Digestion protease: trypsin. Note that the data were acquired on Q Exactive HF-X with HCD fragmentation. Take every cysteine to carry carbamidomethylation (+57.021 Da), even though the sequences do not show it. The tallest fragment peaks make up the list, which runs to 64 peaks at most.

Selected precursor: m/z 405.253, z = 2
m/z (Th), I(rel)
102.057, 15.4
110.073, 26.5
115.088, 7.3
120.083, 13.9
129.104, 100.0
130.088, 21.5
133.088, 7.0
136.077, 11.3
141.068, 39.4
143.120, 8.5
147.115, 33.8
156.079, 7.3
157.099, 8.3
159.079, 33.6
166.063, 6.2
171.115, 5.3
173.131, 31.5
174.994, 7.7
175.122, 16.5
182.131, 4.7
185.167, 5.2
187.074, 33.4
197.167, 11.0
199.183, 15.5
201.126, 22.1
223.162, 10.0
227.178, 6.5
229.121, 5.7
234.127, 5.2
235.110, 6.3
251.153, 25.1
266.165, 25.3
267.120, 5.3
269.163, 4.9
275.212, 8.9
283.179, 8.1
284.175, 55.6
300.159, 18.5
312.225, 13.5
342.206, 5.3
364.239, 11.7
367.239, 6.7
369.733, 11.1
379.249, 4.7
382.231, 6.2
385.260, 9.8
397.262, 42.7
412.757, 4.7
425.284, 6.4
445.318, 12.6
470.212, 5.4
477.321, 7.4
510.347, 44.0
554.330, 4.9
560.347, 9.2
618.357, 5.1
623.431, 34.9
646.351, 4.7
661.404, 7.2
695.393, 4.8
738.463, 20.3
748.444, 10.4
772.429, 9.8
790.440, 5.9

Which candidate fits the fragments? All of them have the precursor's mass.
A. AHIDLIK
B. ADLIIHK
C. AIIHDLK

Pick B, ADLIIHK. Matches among the b and y ions: 3 for A, 9 for B and 3 for C.

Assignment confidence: very strong, 99%
Marked peaks: 110.073: immonium H, 129.104: y1-H2O, 130.088: y1-NH3, 147.115: y1, 159.079: a2, 187.074: b2, 266.165: y2-H2O, 284.175: y2, 300.159: b3, 342.206: internal DLI, 364.239: internal IIH, 369.733: y6++, 379.249: y3-H2O, 397.262: y3, 477.321: internal LIIH, 510.347: y4, 623.431: y5, 738.463: y6